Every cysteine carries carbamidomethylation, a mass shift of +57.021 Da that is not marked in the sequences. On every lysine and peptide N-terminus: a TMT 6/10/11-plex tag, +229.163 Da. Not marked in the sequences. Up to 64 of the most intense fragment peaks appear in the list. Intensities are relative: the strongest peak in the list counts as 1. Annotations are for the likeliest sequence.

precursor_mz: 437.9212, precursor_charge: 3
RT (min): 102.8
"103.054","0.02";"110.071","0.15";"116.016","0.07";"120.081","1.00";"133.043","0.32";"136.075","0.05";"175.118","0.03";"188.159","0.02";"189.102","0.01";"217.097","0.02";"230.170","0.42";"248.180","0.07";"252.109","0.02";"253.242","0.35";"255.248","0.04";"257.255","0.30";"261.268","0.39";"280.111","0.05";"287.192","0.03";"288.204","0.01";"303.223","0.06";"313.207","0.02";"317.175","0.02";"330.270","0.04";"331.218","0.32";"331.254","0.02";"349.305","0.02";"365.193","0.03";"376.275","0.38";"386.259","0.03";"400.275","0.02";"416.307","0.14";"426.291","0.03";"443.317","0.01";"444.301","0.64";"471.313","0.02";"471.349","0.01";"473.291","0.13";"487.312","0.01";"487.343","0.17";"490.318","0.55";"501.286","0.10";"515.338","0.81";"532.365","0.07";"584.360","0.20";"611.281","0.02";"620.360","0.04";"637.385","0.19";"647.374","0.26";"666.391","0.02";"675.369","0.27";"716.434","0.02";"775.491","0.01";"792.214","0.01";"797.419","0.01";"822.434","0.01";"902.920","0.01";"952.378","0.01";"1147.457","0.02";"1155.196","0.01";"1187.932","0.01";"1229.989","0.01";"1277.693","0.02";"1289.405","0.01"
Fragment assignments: 376.28 is y1+; 490.32 is y2+; 637.39 is y3+; 797.42 is y4+; 331.22 is b1+; 444.30 is b2+; 515.34 is b3+; 675.37 is b4+; 822.43 is b5+; 473.29 is y2-NH3+; 620.36 is y3-NH3+; 426.29 is b2-H2O+; 303.22 is a1+; 416.31 is a2+; 487.34 is a3+; 647.37 is a4+; 120.08 is imm F; 133.04 is imm C(cam); 230.17 is cleaved tag
Proposed sequence: TLACFNK
Conf.: firm
PTMs: only the fixed ones; Elemental formula: C53[13C]8H100N12[15N]2O15S; Precursor error: -0.4 ppm; Intensity explained: 70%; Bond coverage: 6 of 6; Source protein: Prostaglandin-H2 D-isomerase / glutathione transferase (MGAL_10B007051, A0A8B6CQI6); Location: 128-134; Taxon: Mytilus galloprovincialis; Precursor neutral mass: 1310.742 Da

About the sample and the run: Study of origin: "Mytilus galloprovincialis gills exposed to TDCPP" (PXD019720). The origin of the sample is Mytilus galloprovincialis. Peptides were produced with trypsin as the protease. Acquisition was done on LTQ Orbitrap Elite.